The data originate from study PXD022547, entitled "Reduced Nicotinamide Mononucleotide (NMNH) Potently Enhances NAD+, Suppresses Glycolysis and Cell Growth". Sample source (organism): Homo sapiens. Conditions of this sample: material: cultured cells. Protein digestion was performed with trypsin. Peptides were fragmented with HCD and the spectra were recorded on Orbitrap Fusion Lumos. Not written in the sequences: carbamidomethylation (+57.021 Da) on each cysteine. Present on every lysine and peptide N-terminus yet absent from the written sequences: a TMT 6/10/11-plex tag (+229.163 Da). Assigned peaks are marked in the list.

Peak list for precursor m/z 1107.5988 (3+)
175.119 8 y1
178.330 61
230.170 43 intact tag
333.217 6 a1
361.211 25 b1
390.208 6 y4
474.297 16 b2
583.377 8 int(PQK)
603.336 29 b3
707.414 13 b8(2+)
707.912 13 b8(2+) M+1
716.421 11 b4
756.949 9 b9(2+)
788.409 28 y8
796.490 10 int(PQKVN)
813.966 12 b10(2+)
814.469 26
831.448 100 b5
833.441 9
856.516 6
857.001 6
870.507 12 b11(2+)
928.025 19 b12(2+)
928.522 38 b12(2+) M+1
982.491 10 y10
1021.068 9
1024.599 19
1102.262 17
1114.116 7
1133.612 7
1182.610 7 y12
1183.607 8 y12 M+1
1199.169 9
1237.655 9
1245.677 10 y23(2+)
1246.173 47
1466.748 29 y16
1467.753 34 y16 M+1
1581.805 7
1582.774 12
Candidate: MLEIDPQKVNIN(+0.98)GGAVSLGHPIGMSGAR, confident
Chemical formula: C138[13C]8H244N38[15N]2O43S2; Explained intensity: 67%; Backbone bonds with an ion: 15 of 27; Source protein: Acetyl-CoA acetyltransferase, mitochondrial (ACAT1, P24752); Location: 366-393; Species: Homo sapiens; Observed mass: 3319.775 Da